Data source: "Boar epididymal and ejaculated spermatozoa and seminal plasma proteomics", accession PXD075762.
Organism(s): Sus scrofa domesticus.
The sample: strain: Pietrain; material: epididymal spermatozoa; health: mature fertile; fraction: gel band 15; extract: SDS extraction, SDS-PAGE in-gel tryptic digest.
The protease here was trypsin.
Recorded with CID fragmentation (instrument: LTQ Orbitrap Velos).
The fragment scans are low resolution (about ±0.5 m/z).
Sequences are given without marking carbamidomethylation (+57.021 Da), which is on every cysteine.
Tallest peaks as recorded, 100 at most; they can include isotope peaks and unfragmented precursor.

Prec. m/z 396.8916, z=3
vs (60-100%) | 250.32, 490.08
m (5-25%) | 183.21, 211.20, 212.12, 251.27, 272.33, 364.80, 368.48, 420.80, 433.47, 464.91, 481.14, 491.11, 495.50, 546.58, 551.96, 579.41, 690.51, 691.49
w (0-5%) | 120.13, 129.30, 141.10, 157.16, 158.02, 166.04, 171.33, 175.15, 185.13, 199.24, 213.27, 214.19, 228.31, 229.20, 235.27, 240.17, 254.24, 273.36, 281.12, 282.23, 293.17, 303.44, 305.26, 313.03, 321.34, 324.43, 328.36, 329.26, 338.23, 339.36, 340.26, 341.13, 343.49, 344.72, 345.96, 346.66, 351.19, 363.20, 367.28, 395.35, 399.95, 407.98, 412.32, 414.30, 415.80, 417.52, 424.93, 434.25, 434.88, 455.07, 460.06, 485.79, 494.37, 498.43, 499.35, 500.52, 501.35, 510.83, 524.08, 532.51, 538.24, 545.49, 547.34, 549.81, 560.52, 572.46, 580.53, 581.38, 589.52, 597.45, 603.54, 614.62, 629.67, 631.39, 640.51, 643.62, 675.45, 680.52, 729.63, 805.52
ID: PLLHNDARPR
Certainty: almost certain
Mods: none | Formula: C51H85N19O14 | Calculated mass: 1187.6523 Da | Matched intensity: 56% | Bonds covered: 6 of 9 | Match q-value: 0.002 | Precursor neutral mass: 1187.653 Da
Marked peaks:
y1	175.15
y2	272.33
y4	499.35
y4(2+)	250.32
y7(2+)	433.47
y8(2+)	490.08
y9(2+)	546.58
b2	211.20
b6	690.51
y2-18	254.24
a2	183.21
y6(2+) or y9(3+)	364.80
b6 13C	691.49